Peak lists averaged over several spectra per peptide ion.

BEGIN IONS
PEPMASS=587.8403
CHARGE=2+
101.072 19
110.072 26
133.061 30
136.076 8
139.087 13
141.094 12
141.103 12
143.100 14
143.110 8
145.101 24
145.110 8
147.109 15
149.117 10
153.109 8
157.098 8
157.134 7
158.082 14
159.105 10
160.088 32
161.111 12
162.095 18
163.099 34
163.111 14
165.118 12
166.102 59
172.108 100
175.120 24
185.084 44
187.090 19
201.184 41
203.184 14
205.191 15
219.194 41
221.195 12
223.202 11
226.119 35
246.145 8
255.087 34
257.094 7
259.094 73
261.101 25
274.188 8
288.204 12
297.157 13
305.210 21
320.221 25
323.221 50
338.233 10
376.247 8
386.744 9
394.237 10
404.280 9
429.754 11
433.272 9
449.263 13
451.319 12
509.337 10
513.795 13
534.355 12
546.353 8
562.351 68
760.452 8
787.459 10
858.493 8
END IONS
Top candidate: [+304.2054]-SGLPQAALN (90%)
Matched intensity: 15%; Residues whose order the peaks leave open: S1-G2, P4-Q5
Annotation: 562.351 (b3), 133.061 (y1), 305.210 (whole tag), 101.072 (immonium Q), 449.263 (b2), 534.355 (a3), 787.459 (b5), 858.493 (b6), 246.145 (y2)

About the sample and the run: Source organism: Escherichia coli. Fragmentation used: HCD.